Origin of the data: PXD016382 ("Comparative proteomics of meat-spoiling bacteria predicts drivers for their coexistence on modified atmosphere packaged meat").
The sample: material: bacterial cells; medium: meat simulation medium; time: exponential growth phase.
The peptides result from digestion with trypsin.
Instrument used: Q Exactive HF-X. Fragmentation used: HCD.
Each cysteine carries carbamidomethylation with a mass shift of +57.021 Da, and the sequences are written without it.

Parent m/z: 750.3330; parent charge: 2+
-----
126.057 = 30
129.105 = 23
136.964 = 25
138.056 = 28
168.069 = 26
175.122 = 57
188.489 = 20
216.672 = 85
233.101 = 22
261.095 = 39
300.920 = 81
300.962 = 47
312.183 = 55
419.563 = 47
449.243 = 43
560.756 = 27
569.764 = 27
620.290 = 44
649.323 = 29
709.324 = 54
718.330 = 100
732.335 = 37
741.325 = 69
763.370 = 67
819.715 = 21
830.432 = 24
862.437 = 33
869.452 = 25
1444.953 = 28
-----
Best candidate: EMTEM[Oxidation]VNAEHHR
Confidence: 99%
Alternative assignments: none close
Formula: C59H94N20O22S2 | Mass error: +14.8 ppm | Neutral mass: 1498.651 Da | Order not fixed by the main ion series: E1-M2, E4-M5, A8-E9
Marked peaks: 175.122 [y1], 233.101 [a2], 261.095 [b2], 312.183 [y2], 449.243 [y3], 560.756 [y9-H2O 2+], 569.764 [y9 2+], 620.290 [y10 2+], 649.323 [y5], 718.330 [precursor-CH4SO 2+], 741.325 [precursor-H2O 2+], 763.370 [y6], 862.437 [y7]